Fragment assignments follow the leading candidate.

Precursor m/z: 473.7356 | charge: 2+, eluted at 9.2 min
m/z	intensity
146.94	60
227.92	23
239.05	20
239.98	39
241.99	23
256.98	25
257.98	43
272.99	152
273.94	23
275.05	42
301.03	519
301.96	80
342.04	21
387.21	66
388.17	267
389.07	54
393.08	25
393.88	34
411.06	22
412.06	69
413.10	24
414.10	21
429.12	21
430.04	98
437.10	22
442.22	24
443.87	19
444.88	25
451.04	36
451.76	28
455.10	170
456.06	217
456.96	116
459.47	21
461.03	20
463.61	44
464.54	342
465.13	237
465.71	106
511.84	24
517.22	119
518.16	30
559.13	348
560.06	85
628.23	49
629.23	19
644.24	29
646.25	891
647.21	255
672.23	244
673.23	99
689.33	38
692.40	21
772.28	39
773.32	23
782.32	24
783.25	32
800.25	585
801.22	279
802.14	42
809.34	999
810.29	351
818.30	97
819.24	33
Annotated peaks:
mz,ion
146.94,y1
275.05,y2
388.17,y3
517.22,y4
646.25,y5
809.34,y6
301.03,b2
430.04,b3
559.13,b4
672.23,b5
800.25,b6
628.23,y5-H2O
412.06,b3-H2O
782.32,b6-H2O
783.25,b6-NH3
272.99,a2
644.24,a5
772.28,a6
464.54,precursor-H2O++
389.07,y3 iso1
518.16,y4 iso1
560.06,b4 iso1
647.21,y5 iso1
673.23,b5 iso1
801.22,b6 iso1
810.29,y6 iso1
Likeliest peptide: HYEELQK
Confidence: almost certain
Modifications: none
Molecular formula: C42H63N11O14
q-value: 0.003
Precursor neutral mass: 945.457 Da
Termini: one end was not made by the enzyme
Residues whose order the peaks leave open: none

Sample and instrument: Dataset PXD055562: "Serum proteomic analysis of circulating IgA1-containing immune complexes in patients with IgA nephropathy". The sample: organism: Homo sapiens; material: blood serum; extract: polymeric IgA1 fraction. The proteins were cleaved with trypsin. The peptides were measured on LTQ Orbitrap Velos. Low-resolution MS/MS; allow 0.5 m/z on fragment masses.